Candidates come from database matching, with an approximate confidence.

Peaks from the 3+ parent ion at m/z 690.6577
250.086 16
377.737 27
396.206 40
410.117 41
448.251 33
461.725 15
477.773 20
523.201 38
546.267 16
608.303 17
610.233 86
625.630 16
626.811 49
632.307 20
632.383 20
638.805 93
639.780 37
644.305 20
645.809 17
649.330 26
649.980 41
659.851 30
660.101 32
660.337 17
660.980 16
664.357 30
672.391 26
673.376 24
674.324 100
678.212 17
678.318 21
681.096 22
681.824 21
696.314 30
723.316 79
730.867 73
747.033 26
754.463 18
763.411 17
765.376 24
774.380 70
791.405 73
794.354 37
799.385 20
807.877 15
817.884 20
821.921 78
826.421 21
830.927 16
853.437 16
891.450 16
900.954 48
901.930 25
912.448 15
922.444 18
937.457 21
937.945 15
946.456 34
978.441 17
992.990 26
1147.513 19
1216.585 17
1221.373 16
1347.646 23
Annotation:
- y2+ +AC[Carbamidomethyl], 250.086
- y3+ +C[Carbamidomethyl], 410.117
- y4+ +L, 523.201
- y5+ +S, 610.233
- y6+ +L, 723.316
- y7+ +A, 794.354
- b9+, 978.441
- b13+, 1347.646
Possible sequences:
1) VEAYGTLDELNAALSLC[Carbamidomethyl]AC[Carbamidomethyl] (strong, 90%)
Mods: carbamidomethylation on C17 and carbamidomethylation on C19 | Formula: C87H140N22O32S2 | Calculated mass: 2068.9445 Da | Share of listed intensity explained: 17% | Backbone bonds with an ion: 7 of 18 | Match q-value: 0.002 | Specificity: one end was not made by the enzyme | Stretches of unproven order: V1-E9, L10-A12, A18-C19

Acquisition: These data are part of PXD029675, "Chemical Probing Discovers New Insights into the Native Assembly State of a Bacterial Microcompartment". The sample is from Salmonella enterica subsp. enterica serovar Typhimurium str. LT2. Sample conditions: strain: LT2; treatment: DSSO cross-linker. The enzyme used for digestion was trypsin. The fragmentation method was CID, and the measurements were made on Orbitrap Fusion Lumos.